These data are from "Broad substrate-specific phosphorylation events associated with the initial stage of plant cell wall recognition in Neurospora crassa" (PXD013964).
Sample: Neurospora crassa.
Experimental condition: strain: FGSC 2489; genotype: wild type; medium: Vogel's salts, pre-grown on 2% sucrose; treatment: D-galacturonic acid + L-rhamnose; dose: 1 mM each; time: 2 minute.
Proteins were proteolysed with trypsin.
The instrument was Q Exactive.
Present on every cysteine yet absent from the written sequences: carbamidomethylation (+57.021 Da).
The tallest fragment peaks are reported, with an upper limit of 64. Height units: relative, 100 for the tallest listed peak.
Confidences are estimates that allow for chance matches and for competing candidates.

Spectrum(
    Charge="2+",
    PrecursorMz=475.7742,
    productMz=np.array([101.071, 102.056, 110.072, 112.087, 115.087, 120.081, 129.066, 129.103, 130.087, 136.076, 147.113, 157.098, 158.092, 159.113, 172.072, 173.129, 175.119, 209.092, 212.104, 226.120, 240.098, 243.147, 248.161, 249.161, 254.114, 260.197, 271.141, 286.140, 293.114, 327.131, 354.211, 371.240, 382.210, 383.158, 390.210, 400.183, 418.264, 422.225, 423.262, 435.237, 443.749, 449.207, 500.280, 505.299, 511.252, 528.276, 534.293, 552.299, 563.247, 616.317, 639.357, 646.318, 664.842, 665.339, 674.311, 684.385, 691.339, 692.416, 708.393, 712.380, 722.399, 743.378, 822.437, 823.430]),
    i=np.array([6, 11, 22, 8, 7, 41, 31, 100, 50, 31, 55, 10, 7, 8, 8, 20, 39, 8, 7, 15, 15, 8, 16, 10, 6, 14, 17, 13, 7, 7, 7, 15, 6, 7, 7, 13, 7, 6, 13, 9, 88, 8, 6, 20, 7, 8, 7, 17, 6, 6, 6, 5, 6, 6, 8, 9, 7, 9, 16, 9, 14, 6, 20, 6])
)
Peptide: KNGVEYIK
Match confidence: highly likely, 90%
Molecular formula: C43H71N11O13
Calculated monoisotopic mass: 949.5233 Da
Error: +11.1 ppm
Intensity explained: 45%
Protein match: Dihydrolipoyl dehydrogenase (NCU02407, Q7S477)
Taxon: Neurospora crassa
Neutral mass: 949.534 Da
Order not fixed by the main ion series: G3-V4
Assignments: {"147.11": "y1", "260.20": "y2", "423.26": "y3", "552.30": "y4", "708.39": "y6", "822.44": "y7", "243.15": "b2", "528.28": "b5", "691.34": "b6", "129.10": "y1-H2O", "130.09": "y1-NH3", "534.29": "y4-H2O", "226.12": "b2-NH3", "382.21": "b4-NH3", "511.25": "b5-NH3", "674.31": "b6-NH3", "500.28": "a5", "271.14": "int(NGV)", "286.14": "int(GVE)", "400.18": "int(NGVE)", "102.06": "imm E", "136.08": "imm Y"}